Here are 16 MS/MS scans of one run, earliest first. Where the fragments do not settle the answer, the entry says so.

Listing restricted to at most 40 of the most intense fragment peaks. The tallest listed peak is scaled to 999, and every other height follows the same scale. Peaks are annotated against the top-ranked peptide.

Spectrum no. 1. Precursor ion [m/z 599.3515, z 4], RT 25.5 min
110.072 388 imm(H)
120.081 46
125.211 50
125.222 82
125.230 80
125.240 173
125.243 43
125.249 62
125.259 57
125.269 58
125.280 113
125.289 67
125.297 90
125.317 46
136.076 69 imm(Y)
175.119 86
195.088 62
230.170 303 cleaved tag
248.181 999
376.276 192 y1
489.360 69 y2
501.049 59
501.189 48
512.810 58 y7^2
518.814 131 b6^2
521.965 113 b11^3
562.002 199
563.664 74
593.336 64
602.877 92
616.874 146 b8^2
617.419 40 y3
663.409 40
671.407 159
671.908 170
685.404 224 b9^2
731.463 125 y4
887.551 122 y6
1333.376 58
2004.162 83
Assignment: (tmt)-GATYGK(tmt)PVHHGVNQIK(tmt) picked at isotope +1
ID confidence: probable
Next best: -
Theoretical neutral mass: 2392.3948 Da

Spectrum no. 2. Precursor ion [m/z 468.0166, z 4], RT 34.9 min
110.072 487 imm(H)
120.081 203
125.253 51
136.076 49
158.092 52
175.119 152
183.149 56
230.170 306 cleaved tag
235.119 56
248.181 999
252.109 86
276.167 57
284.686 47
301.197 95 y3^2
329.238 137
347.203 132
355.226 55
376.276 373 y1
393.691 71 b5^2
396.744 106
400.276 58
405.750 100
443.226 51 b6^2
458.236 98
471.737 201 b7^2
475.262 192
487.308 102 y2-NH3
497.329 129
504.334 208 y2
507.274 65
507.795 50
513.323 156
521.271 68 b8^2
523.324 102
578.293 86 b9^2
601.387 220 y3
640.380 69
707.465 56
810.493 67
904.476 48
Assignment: (tmt)-GH(cam)SSMVGVNLPQK(tmt)
ID confidence: favoured
Next best: -

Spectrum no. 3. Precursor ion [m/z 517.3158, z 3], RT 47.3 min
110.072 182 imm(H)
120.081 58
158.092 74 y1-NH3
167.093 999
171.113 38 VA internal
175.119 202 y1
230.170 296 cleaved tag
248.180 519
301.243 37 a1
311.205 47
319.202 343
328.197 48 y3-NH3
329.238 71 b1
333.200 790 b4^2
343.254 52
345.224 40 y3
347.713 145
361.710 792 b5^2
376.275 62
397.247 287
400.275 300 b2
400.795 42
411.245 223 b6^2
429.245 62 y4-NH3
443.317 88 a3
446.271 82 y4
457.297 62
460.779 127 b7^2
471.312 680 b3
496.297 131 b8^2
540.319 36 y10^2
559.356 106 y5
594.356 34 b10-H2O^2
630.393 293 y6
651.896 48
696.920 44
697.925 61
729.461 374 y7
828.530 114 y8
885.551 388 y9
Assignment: (tmt)-VAAH(cam)GVVALTGLR
ID confidence: probable
Next best: -
Theoretical neutral mass: 1548.9303 Da | Mass error: -3.0 ppm

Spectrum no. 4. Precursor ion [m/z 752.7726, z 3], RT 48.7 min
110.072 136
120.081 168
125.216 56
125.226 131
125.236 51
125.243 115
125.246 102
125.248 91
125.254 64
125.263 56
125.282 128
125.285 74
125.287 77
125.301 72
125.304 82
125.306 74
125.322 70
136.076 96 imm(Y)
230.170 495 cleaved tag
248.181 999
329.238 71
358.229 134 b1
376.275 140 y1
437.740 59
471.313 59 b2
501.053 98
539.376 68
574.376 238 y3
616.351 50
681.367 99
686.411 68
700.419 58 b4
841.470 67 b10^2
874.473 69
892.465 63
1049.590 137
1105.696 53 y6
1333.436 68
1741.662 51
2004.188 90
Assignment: (tmt)-QITQTYWSSK(tmt)PTK(tmt) picked at isotope +1
ID confidence: secure
Next best: -
Theoretical neutral mass: 2254.2930 Da

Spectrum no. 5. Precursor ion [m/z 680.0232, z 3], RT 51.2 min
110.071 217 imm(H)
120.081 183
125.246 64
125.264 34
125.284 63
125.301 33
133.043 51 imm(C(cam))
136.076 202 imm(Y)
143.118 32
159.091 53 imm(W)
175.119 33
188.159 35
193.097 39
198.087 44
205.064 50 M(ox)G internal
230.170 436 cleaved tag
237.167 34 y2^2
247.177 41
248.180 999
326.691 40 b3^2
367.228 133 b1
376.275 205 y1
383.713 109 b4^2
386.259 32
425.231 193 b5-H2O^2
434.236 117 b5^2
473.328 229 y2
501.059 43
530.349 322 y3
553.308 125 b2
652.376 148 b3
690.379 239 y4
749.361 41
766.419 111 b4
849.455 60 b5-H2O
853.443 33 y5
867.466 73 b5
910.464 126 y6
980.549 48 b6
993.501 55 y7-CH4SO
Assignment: (tmt)-HWVNTLM(ox)GYC(cam)GPK(tmt) picked at isotope +1
ID confidence: secure
Next best: -
Theoretical neutral mass: 2036.0378 Da

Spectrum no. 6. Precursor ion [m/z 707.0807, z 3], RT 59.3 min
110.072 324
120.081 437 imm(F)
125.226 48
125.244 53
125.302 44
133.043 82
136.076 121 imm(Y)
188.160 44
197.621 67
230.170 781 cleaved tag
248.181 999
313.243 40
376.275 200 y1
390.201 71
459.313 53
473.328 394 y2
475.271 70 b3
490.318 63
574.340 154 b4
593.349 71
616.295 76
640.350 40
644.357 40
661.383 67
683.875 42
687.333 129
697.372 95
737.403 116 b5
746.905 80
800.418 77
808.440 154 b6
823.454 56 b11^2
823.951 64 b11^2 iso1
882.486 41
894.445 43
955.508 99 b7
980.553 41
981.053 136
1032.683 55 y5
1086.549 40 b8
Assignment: (tmt)-GSTVYAFMTTK(tmt)PK(tmt) picked at isotope +1
ID confidence: secure
Next best: -
Theoretical neutral mass: 2117.2163 Da

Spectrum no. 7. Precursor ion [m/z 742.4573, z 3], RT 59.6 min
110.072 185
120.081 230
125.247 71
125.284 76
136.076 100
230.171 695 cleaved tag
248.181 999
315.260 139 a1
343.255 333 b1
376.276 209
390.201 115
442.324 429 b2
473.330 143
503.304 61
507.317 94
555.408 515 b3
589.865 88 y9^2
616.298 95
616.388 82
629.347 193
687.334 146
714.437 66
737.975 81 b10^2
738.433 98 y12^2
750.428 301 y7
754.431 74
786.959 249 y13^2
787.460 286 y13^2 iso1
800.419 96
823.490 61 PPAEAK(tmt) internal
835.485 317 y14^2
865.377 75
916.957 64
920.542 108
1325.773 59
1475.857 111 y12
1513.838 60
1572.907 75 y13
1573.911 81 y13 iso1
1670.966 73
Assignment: (tmt)-IVLPPPAEAK(tmt)PPGLNPR picked at isotope +1
ID confidence: probable
Next best: -
Theoretical neutral mass: 2223.3509 Da

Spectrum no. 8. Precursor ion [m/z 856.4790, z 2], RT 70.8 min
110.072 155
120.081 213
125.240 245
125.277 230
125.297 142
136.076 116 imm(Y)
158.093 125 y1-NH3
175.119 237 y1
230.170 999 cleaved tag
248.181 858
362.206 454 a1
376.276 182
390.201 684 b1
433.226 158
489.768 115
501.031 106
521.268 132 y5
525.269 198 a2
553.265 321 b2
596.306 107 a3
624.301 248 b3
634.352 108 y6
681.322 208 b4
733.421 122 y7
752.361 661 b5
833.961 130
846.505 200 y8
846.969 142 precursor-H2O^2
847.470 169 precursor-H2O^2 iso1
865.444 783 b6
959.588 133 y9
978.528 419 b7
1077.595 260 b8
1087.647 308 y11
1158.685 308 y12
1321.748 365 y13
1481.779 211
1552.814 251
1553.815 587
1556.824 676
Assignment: (tmt)-C(cam)YAGAIIVLSTTGR picked at isotope +1
ID confidence: secure
Next best: -
Theoretical neutral mass: 1709.9337 Da

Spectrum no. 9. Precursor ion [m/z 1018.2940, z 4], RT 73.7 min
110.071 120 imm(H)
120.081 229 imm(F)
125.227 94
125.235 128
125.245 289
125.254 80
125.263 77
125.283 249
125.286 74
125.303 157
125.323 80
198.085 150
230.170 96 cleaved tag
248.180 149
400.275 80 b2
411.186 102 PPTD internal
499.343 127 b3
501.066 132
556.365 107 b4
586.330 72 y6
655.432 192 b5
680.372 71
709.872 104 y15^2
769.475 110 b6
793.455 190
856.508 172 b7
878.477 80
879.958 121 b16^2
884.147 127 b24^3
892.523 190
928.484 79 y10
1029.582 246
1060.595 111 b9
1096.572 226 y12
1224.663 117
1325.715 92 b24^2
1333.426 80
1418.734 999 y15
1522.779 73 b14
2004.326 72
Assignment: (tmt)-GIVGVNSFGFGGSNVHVILRPPTDPPQPAAAAEVASGPR picked at isotope +2
ID confidence: probable
Next best: -
Theoretical neutral mass: 4067.1544 Da

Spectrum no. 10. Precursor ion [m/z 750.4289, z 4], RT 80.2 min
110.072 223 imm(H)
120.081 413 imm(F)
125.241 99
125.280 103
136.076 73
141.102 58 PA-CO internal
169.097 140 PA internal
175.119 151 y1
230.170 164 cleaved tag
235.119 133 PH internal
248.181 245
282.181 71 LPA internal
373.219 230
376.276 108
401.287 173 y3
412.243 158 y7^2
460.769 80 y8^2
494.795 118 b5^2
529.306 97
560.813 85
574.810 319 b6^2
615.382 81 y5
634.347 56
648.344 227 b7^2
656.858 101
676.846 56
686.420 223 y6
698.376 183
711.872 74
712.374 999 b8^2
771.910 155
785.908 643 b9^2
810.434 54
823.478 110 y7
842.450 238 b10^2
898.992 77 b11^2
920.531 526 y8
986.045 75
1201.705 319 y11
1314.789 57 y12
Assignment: (tmt)-K(tmt)GSQEC(cam)FQFILPALPHAVDLLR picked at isotope +1
ID confidence: secure
Next best: -
Theoretical neutral mass: 2996.6676 Da

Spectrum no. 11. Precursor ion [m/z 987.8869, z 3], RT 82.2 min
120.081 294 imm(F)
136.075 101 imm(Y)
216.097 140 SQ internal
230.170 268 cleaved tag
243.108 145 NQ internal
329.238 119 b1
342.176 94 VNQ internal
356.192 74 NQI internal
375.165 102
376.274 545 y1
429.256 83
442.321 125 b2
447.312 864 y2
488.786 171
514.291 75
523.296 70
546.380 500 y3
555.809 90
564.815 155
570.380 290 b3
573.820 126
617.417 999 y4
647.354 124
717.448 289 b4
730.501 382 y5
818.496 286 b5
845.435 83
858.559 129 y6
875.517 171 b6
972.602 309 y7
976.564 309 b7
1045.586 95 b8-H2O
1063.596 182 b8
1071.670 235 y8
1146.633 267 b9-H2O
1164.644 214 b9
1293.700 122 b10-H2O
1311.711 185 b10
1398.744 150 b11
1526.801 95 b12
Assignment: (tmt)-VLQFTGTSTFSQYTVVNQIAVAK(tmt) picked at isotope +1
ID confidence: secure
Next best: -
Theoretical neutral mass: 2959.6425 Da

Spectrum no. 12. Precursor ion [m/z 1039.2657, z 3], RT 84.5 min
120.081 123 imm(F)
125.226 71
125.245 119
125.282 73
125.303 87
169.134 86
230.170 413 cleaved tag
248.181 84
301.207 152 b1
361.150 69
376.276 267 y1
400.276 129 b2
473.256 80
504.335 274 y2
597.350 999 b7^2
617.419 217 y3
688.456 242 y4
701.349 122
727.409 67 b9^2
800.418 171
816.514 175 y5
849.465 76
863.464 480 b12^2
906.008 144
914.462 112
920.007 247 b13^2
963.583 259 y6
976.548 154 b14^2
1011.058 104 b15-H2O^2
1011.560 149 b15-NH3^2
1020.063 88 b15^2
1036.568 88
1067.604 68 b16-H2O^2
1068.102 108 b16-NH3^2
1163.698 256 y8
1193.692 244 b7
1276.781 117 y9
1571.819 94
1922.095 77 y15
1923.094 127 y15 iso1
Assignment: (tmt)-AVTGYK(tmt)DPYTGNIISLFQALQK(tmt) picked at isotope +1
ID confidence: secure
Next best: -
Theoretical neutral mass: 3113.7734 Da

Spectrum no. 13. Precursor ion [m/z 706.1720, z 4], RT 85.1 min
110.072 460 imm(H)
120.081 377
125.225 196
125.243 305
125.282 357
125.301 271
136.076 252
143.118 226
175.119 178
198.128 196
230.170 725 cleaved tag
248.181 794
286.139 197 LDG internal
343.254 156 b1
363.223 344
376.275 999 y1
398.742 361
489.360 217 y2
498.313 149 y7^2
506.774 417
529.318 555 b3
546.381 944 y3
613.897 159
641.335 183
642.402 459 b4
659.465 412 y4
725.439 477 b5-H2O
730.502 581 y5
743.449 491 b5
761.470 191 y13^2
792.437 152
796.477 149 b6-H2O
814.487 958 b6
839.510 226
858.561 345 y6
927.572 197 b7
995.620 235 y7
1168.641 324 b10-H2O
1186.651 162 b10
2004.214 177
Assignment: (tmt)-LGEITALDGSIAVTLAAHQAIGLK(tmt) picked at isotope +1
ID confidence: secure
Next best: -
Theoretical neutral mass: 2819.6526 Da

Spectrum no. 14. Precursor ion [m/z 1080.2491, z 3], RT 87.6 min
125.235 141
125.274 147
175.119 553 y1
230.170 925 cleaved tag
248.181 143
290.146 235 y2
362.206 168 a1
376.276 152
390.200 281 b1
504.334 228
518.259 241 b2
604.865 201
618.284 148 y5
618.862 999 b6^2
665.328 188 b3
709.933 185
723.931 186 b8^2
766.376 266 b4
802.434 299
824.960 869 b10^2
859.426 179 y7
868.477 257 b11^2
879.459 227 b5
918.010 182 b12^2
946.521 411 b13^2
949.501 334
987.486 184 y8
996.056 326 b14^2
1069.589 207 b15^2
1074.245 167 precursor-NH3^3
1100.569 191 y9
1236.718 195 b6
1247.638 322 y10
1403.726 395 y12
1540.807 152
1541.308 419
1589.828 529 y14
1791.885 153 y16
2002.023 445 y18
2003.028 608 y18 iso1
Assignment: (tmt)-C(cam)QFTLK(tmt)PLSDSVGVFLQQLQAEDR picked at isotope +1
ID confidence: secure
Next best: -
Theoretical neutral mass: 3236.7269 Da

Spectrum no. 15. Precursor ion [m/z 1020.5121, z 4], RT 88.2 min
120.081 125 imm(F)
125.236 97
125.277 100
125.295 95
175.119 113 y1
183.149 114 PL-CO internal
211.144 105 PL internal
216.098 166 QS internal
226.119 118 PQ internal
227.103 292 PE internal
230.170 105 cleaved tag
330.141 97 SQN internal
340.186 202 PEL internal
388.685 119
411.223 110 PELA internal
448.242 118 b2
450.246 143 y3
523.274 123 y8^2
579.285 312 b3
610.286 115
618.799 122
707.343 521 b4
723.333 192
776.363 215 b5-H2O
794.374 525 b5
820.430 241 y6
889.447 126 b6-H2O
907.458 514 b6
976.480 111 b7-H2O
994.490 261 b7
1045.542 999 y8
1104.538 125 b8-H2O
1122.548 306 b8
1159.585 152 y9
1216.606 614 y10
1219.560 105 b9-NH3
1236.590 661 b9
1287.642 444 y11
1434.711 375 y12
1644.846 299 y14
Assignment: (tmt)-SMMQSLSQNPELASQVLMNNPLFAGNPQLQEQFR picked at isotope +2
ID confidence: probable
Next best: -
Theoretical neutral mass: 4076.0121 Da

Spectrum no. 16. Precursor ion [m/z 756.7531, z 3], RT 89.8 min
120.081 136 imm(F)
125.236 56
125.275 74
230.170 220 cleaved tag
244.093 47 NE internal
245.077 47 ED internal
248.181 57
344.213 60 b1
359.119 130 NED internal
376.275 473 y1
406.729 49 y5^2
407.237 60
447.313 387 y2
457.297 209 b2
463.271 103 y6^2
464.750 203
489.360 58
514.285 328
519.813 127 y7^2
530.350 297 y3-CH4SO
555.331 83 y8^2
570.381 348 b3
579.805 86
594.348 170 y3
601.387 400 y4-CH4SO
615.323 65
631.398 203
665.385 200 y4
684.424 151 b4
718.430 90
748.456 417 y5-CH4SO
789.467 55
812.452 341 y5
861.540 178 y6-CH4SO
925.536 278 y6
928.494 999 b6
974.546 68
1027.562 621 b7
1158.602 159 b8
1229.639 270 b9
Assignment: (tmt)-NIINEDVMAILFAM(ox)AK(tmt) picked at isotope +1
ID confidence: secure
Next best: -
Theoretical neutral mass: 2266.2471 Da

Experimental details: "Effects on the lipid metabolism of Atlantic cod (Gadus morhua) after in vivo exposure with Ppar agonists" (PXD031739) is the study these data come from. The analysed material came from Gadus morhua. Digestion enzyme: trypsin. Instrument = Q Exactive; fragmentation = HCD.